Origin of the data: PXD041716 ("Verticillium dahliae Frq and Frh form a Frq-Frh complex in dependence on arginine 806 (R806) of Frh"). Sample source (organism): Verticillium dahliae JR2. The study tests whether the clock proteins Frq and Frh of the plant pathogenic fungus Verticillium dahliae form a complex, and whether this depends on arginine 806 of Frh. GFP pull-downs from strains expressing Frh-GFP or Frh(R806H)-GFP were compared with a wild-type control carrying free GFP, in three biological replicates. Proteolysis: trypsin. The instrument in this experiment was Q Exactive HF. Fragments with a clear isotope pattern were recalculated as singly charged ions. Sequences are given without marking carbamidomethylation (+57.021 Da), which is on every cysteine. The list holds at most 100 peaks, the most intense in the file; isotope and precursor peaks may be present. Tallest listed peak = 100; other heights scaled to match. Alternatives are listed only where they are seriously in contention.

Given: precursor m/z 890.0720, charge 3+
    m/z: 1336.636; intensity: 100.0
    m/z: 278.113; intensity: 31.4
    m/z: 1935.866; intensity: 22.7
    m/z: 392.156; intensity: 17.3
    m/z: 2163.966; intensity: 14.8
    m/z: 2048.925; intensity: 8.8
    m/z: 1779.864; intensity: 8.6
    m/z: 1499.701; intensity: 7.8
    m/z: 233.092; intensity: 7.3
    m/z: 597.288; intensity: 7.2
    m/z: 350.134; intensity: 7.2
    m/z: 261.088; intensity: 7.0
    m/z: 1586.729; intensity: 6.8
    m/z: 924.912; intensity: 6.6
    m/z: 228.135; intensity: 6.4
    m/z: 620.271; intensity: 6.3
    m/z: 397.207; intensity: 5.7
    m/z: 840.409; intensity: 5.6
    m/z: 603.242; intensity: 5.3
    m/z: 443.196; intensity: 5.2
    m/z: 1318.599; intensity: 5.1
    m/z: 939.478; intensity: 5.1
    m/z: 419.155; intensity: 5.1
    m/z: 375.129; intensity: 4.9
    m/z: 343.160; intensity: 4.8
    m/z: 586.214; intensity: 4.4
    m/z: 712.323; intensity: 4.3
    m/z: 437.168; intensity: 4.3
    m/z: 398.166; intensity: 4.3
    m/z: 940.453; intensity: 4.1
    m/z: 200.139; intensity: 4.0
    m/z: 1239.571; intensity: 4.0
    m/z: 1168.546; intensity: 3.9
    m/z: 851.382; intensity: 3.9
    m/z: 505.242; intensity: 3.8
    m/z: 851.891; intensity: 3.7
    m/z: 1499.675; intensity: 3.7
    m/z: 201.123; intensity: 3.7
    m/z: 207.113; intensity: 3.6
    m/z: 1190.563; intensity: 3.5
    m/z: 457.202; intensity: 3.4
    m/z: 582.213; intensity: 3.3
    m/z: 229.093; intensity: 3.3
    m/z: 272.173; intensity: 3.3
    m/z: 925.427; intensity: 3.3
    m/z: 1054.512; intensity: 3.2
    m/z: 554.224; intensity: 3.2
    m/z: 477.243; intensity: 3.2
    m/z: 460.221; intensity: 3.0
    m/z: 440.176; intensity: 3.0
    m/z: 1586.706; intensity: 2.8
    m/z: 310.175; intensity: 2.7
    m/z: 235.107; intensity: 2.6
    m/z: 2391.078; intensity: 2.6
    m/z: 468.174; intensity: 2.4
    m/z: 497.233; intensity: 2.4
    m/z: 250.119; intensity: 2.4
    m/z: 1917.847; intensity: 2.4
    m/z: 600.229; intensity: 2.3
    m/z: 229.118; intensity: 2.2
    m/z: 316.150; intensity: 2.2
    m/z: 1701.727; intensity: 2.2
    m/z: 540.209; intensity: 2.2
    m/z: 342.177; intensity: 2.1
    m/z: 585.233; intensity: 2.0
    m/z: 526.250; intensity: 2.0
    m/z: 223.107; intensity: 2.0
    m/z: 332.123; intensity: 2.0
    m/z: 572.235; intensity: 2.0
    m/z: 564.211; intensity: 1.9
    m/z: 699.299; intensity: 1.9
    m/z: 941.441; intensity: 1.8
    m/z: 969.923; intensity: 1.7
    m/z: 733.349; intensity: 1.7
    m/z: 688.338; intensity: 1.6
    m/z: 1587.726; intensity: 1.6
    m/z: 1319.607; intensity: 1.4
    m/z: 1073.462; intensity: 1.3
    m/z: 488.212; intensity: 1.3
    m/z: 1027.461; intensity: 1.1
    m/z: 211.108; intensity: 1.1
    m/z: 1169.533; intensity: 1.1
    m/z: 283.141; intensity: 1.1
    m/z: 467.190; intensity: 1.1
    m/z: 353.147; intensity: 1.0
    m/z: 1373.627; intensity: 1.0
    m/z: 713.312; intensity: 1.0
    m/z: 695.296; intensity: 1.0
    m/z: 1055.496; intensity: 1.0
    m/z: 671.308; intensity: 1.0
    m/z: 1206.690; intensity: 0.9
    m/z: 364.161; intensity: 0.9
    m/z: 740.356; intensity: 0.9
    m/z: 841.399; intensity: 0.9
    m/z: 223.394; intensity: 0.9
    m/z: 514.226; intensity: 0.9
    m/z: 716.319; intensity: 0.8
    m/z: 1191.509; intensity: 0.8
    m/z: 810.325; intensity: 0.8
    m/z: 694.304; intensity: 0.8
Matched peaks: y2+ +YK = 310.18, y3+ +S = 397.21, y4+ +E = 526.25, y5+ +A = 597.29, y6+ +D = 712.32, y7+ +K = 840.41, y8+ +V = 939.48, y9+ +D = 1054.51, y10+ +N = 1168.55, y11+ +A = 1239.57, y12+ +P = 1336.64, y13+ +Y = 1499.70, y14+ +S = 1586.73, y15++ +D = 851.38, y16++ +F = 924.91, y17+ +S = 1935.87, y18+ +I = 2048.93, y19+ +D = 2163.97, y21+ +NL = 2391.08, b2+ +YN = 278.11, b3+ +N = 392.16, b4+ +L = 505.24, b5+ +D = 620.27, b6+ +I = 733.35, y6-H2O+ = 694.30, y6-NH3+ = 695.30, y17-H2O+ = 1917.85, b2-NH3+ = 261.09, b3-NH3+ = 375.13, b4-NH3+ = 488.21, b5-NH3+ = 603.24, b6-NH3+ = 716.32, b18-H2O++ = 1027.46, a2+ = 250.12, a3+ = 364.16, a4+ = 477.24, int(NL-CO) = 200.14, int(IS) = 201.12, int(SF-CO) = 207.11, int(NL) = 228.14, int(NN) = 229.09, int(LD) = 229.12, int(SF) = 235.11, int(PAN) = 283.14, int(DIS) = 316.15, int(SFD-H2O) = 332.12, int(NNL) = 342.18, int(NLD) = 343.16, int(SFD) = 350.13, int(PAND) = 398.17, int(SFDS) = 437.17, int(NNLD) = 457.20, int(PANDV) = 497.23, y15++ iso1 = 851.89, y14+ iso1 = 1587.73
Match: YNNLDISFDSYPANDVKDAESYK
How sure: 0.99
Mods: none | Molecular formula: C118H170N28O43 | Error: -1.3 ppm | Explained intensity: 77% | Backbone bonds with an ion: 20 of 22 | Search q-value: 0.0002 | Protein: Gfo/Idh/MocA-like oxidoreductase N-terminal domain-containing protein (BJF96_g6071, A0A2J8C1F0) | Organism: Verticillium dahliae | Precursor neutral mass: 2667.194 Da | Peptide ends: one end was not made by the enzyme | Residues the ladder does not order: Y1-N2, Y22-K23